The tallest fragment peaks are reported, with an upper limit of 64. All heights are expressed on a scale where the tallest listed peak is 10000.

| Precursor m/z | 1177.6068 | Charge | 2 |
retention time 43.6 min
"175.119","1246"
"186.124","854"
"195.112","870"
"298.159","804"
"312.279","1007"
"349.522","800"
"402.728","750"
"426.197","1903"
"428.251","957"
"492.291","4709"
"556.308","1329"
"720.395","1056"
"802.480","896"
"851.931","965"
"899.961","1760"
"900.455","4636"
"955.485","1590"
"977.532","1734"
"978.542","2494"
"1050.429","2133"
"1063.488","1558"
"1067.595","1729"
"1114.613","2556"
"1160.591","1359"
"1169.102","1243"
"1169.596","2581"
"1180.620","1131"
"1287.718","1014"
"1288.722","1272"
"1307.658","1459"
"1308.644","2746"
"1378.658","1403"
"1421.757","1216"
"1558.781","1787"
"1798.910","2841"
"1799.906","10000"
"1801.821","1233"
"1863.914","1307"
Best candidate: GKELQPGSHIQSDKEIDAFVR
Confidence: probable
Modifications: none
Molecular formula: C102H164N30O34
Cleavages seen: 8 of 20
Order not fixed by the main ion series: G1-K2, E3-L4, P6-I10, Q11-D13, K14-E15, I16-D17, A18-V20
Peak identities:
492.291  y4
1798.910  y16
1169.596  precursor-17^2 M+1
899.961  y16^2
977.532  y8
955.485  y17-17^2
1307.658  y11
556.308  b5
175.119  y1
1169.102  precursor-17^2
720.395  y6
428.251  b4
186.124  b2

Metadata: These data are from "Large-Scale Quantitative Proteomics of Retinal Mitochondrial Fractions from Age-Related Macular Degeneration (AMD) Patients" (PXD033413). Biological source: Homo sapiens. Sample conditions: material: retinal pigment epithelium, organelle-enriched fraction; clinical group: early AMD (Minnesota Grading System stage 2). Digestion enzyme: trypsin. The spectra were recorded on Orbitrap Fusion Lumos.